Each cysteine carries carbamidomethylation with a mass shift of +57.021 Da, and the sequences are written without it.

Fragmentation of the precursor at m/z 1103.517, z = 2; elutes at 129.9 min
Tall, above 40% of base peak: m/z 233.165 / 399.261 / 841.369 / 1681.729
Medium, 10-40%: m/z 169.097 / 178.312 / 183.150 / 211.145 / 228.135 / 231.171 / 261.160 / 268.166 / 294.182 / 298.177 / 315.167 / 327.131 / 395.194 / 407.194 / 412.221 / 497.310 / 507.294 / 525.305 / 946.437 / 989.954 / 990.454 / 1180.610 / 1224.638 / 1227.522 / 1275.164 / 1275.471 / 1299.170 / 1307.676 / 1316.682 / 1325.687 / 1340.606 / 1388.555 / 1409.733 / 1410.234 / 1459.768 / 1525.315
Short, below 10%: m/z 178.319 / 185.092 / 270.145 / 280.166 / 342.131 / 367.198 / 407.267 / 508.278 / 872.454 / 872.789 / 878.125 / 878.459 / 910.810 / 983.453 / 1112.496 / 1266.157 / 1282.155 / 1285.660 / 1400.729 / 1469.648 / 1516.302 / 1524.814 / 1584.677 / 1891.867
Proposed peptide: LNSPLPDEIDENSMEDIKF
Confidence: secure
Could also be: nothing close
Elemental formula: C95H148N22O36S; Monoisotopic mass: 2205.0147 Da; Explained intensity: 41%; Cleavages seen: 12 of 18; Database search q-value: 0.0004; Protein's organism: Homo sapiens; Precursor neutral mass: 2205.019 Da
Marked peaks:
b2: 228.14
internal-SPL-H2O: 280.17
y2: 294.18
internal-SPL: 298.18
b3: 315.17
internal-PDE: 342.13
b4-NH3: 395.19
y3: 407.27
b4: 412.22
a5: 497.31
b5-H2O: 507.29
b5-NH3: 508.28
b5: 525.31
y14²⁺: 841.37
y16²⁺: 946.44
y8: 983.45
y17²⁺: 989.95
y17²⁺ 13C: 990.45
y9: 1112.50
y10: 1227.52
y11: 1340.61
y12: 1469.65
y13: 1584.68
y14: 1681.73
y16: 1891.87

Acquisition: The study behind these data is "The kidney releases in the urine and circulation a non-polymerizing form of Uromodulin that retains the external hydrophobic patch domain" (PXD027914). The analysed material came from Homo sapiens. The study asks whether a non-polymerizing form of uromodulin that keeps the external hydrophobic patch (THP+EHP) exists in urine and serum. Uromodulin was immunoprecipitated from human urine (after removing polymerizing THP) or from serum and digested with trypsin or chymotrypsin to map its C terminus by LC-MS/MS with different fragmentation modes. Recorded for this sample: method: Orbitrap Fusion Lumos, chymotrypsin digest, EThcD. Digested with chymotrypsin. The spectra were recorded with HCD fragmentation.